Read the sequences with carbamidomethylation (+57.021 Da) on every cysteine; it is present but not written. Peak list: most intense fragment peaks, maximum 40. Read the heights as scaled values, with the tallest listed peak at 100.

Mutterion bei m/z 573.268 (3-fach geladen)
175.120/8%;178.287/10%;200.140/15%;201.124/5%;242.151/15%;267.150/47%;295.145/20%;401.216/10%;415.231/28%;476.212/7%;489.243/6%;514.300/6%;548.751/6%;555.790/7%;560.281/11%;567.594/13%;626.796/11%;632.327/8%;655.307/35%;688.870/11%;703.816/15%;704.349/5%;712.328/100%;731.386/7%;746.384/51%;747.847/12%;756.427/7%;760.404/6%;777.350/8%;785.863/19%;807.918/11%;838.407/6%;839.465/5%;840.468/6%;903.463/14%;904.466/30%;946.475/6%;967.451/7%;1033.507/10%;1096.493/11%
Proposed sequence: FFNGGVEESFKGEDR (very strong, 99%)
Calculated mass: 1716.7744 Da; Matched intensity: 51%; Protein match: 2,3-bisphosphoglycerate-independent phosphoglycerate mutase (gpmI, Q8XDE9); Neutral mass: 1716.782 Da; Peptide ends: one end was not made by the enzyme; Stretches of unproven order: G5-V6, S9-K11, G12-D14
Assigned peaks: y13++ 712.328; a2 267.150; y12++ 655.307; b2 295.145; y14++ 785.863; y13-NH3++ 703.816; p-NH3+++ 567.594; y11++ 626.796; y9 1096.493; y1 175.120; y14-NH3++ 777.350; y8 967.451; y4 476.212; y7 838.407; y9++ 548.751

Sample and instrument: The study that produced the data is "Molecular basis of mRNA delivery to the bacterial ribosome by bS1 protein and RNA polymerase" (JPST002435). The sample derives from Escherichia coli. Conditions of this sample: fraction: peptide SEC fraction 11. Protein digestion was performed with trypsin. Instrument and fragmentation method: Orbitrap Fusion Lumos, HCD.